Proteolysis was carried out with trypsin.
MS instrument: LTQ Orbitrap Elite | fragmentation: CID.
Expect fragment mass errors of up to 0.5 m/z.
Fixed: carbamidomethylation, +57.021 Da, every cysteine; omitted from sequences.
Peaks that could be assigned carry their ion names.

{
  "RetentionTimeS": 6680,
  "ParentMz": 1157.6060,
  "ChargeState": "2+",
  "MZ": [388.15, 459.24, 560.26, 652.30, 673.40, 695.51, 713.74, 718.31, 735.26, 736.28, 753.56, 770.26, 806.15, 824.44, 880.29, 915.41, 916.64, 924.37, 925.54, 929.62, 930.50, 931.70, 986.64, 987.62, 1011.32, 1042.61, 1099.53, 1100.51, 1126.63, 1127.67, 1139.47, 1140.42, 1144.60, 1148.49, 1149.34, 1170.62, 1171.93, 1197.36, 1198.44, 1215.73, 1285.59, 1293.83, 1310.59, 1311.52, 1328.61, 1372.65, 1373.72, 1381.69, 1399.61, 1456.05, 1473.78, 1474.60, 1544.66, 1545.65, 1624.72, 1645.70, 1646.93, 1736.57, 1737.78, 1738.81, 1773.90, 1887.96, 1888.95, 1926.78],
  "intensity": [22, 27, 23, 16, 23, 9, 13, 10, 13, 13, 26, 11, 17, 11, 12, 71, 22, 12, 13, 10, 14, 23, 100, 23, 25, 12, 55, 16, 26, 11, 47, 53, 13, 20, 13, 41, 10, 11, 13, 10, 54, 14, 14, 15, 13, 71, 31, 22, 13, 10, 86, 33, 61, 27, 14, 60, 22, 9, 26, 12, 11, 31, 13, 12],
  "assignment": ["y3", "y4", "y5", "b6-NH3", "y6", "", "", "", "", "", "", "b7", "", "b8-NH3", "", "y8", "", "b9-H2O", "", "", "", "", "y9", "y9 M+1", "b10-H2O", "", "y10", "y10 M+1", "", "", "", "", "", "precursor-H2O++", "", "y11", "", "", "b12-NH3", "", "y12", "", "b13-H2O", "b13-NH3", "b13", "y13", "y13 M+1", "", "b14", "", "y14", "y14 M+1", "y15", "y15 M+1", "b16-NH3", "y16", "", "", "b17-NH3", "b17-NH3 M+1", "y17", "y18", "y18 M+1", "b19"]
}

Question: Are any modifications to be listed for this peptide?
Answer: Modifications to report: none.

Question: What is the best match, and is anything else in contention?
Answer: QQAVNQTATSDALANQLTALQK (confident)

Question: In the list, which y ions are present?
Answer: y3, y4, y5, y6, y8, y9, y10, y11, y12, y13, y14, y15, y16, y17 and y18.

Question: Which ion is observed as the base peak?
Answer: The signal at m/z 986.64 corresponds to y9, namely the last 9 residues (ANQLTALQK), charge 1+.